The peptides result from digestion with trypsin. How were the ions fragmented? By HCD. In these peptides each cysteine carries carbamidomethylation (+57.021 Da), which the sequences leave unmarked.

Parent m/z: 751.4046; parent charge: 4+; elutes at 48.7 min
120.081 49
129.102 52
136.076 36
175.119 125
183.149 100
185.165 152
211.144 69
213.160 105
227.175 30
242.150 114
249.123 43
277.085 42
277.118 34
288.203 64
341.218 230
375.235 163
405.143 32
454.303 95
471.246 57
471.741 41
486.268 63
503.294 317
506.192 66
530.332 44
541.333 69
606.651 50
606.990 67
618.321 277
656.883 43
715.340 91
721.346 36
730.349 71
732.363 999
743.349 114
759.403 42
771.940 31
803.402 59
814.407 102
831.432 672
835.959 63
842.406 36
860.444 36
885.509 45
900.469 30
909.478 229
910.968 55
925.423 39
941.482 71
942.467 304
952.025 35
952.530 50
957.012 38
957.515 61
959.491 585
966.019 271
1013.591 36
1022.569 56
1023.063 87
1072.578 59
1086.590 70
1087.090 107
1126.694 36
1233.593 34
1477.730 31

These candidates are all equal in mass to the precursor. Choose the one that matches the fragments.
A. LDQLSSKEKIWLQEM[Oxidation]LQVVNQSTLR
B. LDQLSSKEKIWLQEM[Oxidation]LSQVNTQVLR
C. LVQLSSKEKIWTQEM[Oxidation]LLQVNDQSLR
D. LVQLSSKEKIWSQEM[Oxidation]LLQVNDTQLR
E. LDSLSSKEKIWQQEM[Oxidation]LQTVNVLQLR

The answer is LVQLSSKEKIWTQEM[Oxidation]LLQVNDQSLR, option C. The b and y ions that match come to 2 for A, 2 for B, 22 for C, 11 for D and 3 for E.

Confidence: confident
Identified fragments: 732.363 y6, 831.432 y7, 959.491 y8, 503.294 y4, 942.467 y8-NH3, 618.321 y5, 966.019 b16²⁺, 341.218 b3, 909.478 b15²⁺, 375.235 y3, 185.165 a2, 175.119 y1, 242.150 QL internal, 1087.090 b18²⁺ 13C, 213.160 b2, 814.407 y7-NH3, 454.303 b4, 715.340 y6-NH3, 1023.063 b17²⁺ 13C, 941.482 y8-H2O, 1086.590 b18²⁺, 541.333 b5, 606.990 b15³⁺ 13C, 506.192 TQEM[Oxidation] internal, 288.203 y2, 835.959 b14²⁺, 486.268 y4-NH3, 957.515 b16-H2O²⁺ 13C, 1072.578 y9, 471.246 y8-H2O²⁺, 1022.569 b17²⁺, 606.651 b15³⁺, 885.509 b8, 656.883 b11²⁺, 277.085 EM[Oxidation] internal, 957.012 b16-H2O²⁺, 1013.591 b9, 405.143 QEM[Oxidation] internal, 900.469 b15-H2O²⁺, 227.175 LL internal